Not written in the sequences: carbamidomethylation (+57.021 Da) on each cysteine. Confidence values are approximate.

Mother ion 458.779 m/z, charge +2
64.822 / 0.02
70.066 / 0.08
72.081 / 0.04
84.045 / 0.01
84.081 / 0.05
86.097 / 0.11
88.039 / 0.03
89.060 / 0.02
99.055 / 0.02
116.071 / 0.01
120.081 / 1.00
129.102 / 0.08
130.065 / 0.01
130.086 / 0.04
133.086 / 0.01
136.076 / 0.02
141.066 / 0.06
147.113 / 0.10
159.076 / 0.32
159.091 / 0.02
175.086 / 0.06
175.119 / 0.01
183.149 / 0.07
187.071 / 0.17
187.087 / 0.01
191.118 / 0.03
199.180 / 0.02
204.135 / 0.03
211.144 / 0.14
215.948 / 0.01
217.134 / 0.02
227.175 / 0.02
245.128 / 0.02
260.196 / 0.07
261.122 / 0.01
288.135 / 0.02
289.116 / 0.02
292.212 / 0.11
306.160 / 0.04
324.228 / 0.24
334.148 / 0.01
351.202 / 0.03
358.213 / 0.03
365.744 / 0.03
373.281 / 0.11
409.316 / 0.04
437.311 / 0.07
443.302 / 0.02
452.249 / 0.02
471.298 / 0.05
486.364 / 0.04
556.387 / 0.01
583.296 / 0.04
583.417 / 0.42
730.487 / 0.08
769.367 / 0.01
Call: DAFPILIK
Probability correct: 0.99
Other contenders: none close
Mods: none | Molecular formula: C45H73N9O11 | Bonds covered: 6 of 7 | Species: Segatella baroniae | Measured neutral mass: 915.543 Da | Order not fixed by the main ion series: D1-A2
Ion assignments: 120.08 F immonium; 583.42 y(5); 159.08 a(2); 324.23 internal-PIL; 187.07 b(2); 211.14 internal-PI; 373.28 y(3); 292.21 y(5)^2+; 86.10 L/I immonium; 147.11 y(1); 730.49 y(6); 129.10 y(1)-H2O; 70.07 P immonium; 183.15 internal-PI-CO; 437.31 internal-PILI; 260.20 y(2); 471.30 internal-FPIL; 84.08 K-NH3 immonium; 486.36 y(4); 130.09 y(1)-NH3; 365.74 y(6)^2+; 88.04 a(1); 358.21 internal-FPI; 245.13 internal-FP; 227.18 internal-IL; 199.18 internal-IL-CO; 217.13 internal-FP-CO

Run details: The biological source of the sample is Segatella baroniae B14. Digestion enzyme: trypsin. Spectra were acquired by HCD fragmentation; the instrument was Q Exactive HF.